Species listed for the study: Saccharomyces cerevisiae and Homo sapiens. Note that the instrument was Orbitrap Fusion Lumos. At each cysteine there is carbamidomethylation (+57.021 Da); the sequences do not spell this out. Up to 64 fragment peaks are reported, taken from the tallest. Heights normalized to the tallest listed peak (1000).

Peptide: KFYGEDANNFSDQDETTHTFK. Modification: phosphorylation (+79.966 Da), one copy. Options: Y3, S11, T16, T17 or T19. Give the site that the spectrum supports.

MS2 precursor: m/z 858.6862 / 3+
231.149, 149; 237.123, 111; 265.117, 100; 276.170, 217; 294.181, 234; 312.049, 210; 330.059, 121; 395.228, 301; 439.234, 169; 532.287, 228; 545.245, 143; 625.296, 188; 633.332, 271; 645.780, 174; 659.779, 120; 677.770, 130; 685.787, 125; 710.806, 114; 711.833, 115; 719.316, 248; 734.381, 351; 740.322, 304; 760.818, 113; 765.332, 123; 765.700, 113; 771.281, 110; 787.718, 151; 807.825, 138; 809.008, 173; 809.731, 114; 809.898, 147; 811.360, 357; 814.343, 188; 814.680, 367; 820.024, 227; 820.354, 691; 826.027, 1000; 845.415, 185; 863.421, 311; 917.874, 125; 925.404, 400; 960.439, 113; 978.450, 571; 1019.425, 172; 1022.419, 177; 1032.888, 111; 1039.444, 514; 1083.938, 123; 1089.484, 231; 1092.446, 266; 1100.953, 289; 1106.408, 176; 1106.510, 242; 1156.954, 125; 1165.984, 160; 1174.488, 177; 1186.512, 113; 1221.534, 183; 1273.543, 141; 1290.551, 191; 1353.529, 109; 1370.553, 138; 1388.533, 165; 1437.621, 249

Ion(s) y6 at 734.381, y7 at 863.421 and y8 at 978.450: match for S11, no match for T16. The ions y6 at 734.381, y7 at 863.421 and y8 at 978.450 fit S11 and not T17. The assignment to S11 agrees with b7 at 811.360, b8 at 925.404 and b9 at 1039.444, while the assignment to Y3 does not. Site assignment: S11 (KFYGEDANNFS(ph)DQDETTHTFK).

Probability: 0.99
Peak labels: 276.170: b2, 294.181: y2, 395.228: y3, 439.234: b3, 532.287: y4, 545.245: y9-NH3 2+, 625.296: b5, 633.332: y5, 645.780: y11-H3PO4 2+, 685.787: b12-H3PO4 2+, 719.316: y12-H3PO4 2+, 734.381: y6, 740.322: b6, 811.360: b7, 826.027: prec-H3PO4 3+, 845.415: y7-H2O, 863.421: y7, 917.874: y15 2+, 925.404: b8, 960.439: y8-H2O, 978.450: y8, 1019.425: y18-H3PO4 2+, 1022.419: b9-NH3, 1039.444: b9, 1089.484: y9-NH3, 1100.953: y19-H3PO4 2+, 1106.510: y9, 1174.488: y20-H3PO4 2+, 1186.512: b10, 1221.534: y10, 1290.551: y11-H3PO4, 1370.553: b12-H3PO4, 1388.533: y11, 1437.621: y12-H3PO4